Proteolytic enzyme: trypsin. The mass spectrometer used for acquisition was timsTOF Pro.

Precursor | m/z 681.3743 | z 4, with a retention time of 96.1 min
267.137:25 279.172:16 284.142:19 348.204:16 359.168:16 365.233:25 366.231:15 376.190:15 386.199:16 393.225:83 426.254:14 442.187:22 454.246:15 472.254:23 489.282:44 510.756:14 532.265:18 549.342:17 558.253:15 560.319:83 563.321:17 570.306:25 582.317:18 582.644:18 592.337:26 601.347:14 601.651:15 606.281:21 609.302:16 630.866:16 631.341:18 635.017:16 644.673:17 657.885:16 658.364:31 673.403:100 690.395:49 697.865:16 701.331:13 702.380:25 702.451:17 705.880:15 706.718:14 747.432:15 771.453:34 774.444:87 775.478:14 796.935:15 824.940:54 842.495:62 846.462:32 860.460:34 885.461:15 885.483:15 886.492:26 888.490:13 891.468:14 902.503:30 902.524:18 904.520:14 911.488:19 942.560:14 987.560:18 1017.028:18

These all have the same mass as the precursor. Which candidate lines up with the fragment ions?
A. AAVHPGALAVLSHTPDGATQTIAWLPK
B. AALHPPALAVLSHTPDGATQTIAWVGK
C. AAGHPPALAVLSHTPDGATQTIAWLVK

Answer: B (AALHPPALAVLSHTPDGATQTIAWVGK). How many b and y ions does each candidate match? 0 for A, 13 for B and 2 for C.

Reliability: 99%
What each peak is: int. LHP = 348.204; b4 = 393.225; y4-NH3 = 472.254; y4 = 489.282; int. PPALAV = 549.342; y5 = 560.319; b13-H2O^2 = 630.866; b7 = 658.364; y6 = 673.403; b14^2 = 690.395; b8 = 771.453; y7 = 774.444; b17^2 = 824.940; b9 = 842.495; b18^2 = 860.460; y8-NH3 = 885.483; y17^2 = 891.468; y8 = 902.503; b21-NH3^2 = 1017.028